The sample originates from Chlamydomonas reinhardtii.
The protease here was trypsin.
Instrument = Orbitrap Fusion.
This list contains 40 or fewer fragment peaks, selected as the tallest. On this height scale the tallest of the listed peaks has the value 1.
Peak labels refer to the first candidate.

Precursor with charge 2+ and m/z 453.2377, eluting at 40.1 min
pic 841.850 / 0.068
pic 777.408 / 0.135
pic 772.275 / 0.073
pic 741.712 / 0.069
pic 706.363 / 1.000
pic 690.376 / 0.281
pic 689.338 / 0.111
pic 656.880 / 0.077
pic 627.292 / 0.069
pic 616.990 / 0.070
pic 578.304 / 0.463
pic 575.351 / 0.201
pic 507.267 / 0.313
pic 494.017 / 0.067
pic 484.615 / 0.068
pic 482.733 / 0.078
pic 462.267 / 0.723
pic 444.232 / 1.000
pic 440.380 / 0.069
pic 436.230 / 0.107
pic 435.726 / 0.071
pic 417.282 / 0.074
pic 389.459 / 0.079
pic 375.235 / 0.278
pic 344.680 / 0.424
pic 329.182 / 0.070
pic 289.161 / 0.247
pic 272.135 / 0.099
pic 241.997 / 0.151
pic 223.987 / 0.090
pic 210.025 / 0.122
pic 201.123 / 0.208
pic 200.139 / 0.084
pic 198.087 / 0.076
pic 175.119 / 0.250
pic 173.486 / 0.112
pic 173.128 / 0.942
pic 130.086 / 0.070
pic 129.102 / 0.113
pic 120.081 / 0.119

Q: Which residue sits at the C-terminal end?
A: Residue: arginine (R).

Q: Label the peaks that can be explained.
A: 175.119 is y1 +R, 375.235 is y3 +SL, 462.267 is y4 +S, 575.351 is y5 +L, 690.376 is y6 +D, 777.408 is y7 +S, 198.087 is b2-H2O, 444.232 is precursor-H2O++

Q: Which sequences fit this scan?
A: QSDLSSLR
Confidence in the match: confident
Other contenders: none in contention

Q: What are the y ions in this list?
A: y1, y3, y4, y5, y6 and y7.